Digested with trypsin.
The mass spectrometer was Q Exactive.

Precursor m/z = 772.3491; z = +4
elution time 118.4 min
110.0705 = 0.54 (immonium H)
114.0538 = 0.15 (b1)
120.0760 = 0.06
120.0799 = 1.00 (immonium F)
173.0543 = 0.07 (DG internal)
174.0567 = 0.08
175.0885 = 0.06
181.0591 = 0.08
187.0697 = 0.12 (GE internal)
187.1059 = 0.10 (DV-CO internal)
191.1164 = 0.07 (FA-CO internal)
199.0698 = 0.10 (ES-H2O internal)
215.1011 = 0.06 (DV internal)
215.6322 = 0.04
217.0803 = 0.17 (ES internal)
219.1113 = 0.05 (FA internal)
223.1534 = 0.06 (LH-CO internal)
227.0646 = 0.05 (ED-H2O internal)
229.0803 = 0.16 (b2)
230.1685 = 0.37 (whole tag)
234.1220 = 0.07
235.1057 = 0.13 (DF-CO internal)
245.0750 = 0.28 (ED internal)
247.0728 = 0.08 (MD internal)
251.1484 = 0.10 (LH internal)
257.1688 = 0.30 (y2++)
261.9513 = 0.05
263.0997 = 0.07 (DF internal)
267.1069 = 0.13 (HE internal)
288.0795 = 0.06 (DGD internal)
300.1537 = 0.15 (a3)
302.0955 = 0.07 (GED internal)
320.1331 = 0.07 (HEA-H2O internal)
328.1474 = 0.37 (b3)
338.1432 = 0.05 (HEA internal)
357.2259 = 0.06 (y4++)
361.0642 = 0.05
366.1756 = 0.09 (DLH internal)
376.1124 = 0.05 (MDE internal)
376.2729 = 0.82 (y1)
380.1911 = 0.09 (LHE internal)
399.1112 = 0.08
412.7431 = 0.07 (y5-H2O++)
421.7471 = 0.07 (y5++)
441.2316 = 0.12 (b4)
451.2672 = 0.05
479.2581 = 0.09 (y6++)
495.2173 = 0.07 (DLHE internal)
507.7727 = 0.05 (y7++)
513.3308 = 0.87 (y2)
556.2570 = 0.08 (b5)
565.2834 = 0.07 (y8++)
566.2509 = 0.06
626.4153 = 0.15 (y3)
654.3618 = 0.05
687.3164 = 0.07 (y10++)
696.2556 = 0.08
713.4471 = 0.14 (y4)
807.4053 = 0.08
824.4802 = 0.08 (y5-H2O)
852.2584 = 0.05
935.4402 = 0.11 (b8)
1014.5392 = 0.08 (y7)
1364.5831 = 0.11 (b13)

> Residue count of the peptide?
Residue count: 26.

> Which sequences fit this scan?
{"(ac)-ADVLDLHEAGGEDFAMDEDGDESIHK(tmt)": "99%"}

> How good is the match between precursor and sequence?
The error is +0.4 ppm, given a calculated m/z of 772.3488.

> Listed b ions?
b1, b2, b3, b4, b5, b8 and b13.